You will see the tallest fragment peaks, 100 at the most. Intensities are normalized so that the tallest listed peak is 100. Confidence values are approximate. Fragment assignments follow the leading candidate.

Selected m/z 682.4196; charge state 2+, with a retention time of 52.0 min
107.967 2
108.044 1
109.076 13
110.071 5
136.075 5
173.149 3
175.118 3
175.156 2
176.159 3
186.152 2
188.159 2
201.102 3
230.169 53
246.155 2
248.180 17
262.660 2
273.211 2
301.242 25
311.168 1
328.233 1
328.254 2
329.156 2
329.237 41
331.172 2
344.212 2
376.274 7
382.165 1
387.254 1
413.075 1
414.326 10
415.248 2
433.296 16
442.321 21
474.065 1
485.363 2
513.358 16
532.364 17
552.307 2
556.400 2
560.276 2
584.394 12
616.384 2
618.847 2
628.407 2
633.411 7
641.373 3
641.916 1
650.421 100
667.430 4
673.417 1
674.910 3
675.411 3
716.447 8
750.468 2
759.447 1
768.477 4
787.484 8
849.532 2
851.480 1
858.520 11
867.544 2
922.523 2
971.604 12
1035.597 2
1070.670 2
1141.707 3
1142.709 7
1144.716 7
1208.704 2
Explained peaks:
  376.274 y1
  433.296 y2
  532.364 y3
  633.411 y4
  851.480 y6
  922.523 y7
  1035.597 y8
  329.237 b1
  442.321 b2
  513.358 b3
  584.394 b4
  616.384 y4-NH3
  716.447 y5-CH4SO
  787.484 y6-CH4SO
  858.520 y7-CH4SO
  971.604 y8-CH4SO
  667.430 b5-CH4SO
  768.477 b6-CH4SO
  867.544 b7-CH4SO
  301.242 a1
  414.326 a2
  485.363 a3
  556.400 a4
  650.421 parent-CH4SO 2+
  673.417 parent-H2O 2+
  230.169 intact tag
Sequence: (+229.16)-VIAAM(+15.99)TVGK(+229.16)
Assignment confidence: 95%
Alternatives: nothing close
Elemental formula: C55[13C]8H112N12[15N]2O16S
Theoretical neutral mass: 1362.8311 Da
Precursor error: -4.7 ppm
Matched intensity: 75%
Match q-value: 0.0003
Protein match: AP-2 complex subunit beta (Ap2b1, Q9DBG3)
Protein positions: 37-45
Neutral mass: 1362.825 Da
Residues the ladder does not order: none

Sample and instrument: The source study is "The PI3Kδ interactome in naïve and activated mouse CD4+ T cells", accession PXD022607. Organism of origin: Mus musculus. Conditions of this sample: material: CD4+ T cell blasts; extract: streptavidin affinity purification; mixed: p110δ-AviTag vs control pull-down, unstimulated vs TCR-stimulated. Protease for the digest: trypsin. The fragmentation method was HCD, and the measurements were made on Q Exactive Plus.